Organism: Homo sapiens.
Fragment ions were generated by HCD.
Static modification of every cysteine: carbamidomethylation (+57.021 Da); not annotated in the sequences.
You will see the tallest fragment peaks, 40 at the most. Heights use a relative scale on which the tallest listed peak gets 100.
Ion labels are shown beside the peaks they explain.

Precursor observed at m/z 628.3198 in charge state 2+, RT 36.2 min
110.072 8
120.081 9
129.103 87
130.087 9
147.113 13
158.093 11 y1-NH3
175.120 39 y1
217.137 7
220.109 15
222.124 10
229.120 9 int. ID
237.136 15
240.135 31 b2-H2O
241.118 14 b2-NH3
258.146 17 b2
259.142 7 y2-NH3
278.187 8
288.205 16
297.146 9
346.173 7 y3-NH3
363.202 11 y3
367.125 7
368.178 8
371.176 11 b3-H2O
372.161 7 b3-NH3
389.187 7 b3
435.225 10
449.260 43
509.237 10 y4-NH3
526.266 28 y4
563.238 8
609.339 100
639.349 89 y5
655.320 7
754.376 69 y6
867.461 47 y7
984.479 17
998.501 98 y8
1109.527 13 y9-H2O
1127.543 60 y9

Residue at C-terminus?
Arginine, written R.

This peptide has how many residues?
Length: 10 residues.

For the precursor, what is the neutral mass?
First m/z − 1.00728, then × 2: 1254.625 Da.

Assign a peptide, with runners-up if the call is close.
KEMIDIYSTR (confidence 99%)

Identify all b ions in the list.
b2 and b3.

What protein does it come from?
26S proteasome non-ATPase regulatory subunit 3 (PSMD3, O43242), residues 461 to 470.

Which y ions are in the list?
y1, y3, y4, y5, y6, y7, y8 and y9.

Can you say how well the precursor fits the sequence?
-2.2 ppm, based on a calculated m/z of 628.3212.